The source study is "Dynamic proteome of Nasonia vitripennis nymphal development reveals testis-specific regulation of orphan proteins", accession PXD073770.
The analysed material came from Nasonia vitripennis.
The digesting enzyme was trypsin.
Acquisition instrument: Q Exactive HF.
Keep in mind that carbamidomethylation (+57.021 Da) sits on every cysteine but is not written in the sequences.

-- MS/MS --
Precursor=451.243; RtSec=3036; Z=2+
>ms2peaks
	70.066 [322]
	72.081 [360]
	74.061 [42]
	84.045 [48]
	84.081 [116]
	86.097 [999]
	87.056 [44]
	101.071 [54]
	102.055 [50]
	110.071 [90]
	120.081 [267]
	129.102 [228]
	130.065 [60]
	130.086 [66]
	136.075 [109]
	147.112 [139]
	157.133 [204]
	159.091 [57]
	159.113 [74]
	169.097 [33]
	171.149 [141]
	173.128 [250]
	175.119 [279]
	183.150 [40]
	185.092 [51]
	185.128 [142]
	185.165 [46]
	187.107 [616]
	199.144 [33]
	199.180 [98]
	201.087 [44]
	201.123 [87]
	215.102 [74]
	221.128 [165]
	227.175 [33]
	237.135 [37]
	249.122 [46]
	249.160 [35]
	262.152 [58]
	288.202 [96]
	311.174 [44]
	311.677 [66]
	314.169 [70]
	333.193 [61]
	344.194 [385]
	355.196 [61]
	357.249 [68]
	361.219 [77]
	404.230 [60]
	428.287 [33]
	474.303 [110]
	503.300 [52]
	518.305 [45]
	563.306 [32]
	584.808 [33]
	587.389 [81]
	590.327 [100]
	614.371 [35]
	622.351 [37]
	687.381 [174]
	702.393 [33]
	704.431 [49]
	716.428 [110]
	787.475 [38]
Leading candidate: DVPSVAWK
Assignment confidence: 0.99
Molecular formula: C42H64N10O12
Monoisotopic mass: 900.4705 Da
Bonds covered: 6 of 7
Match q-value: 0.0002
From protein: Uncharacterized protein (100124111, A0A7M7IUD7)
Organism: Nasonia vitripennis
Residues the ladder does not order: D1-V2
Ion assignments: y1 at 147.11, y2 at 333.19, y3 at 404.23, y4 at 503.30, y5 at 590.33, y6 at 687.38, y6^2 at 344.19, b2 at 215.10, y1-H2O at 129.10, y1-NH3 at 130.09, a2 at 187.11, int PSVA at 355.20, immonium P at 70.07, immonium V at 72.08, immonium K-NH3 at 84.08, immonium W at 159.09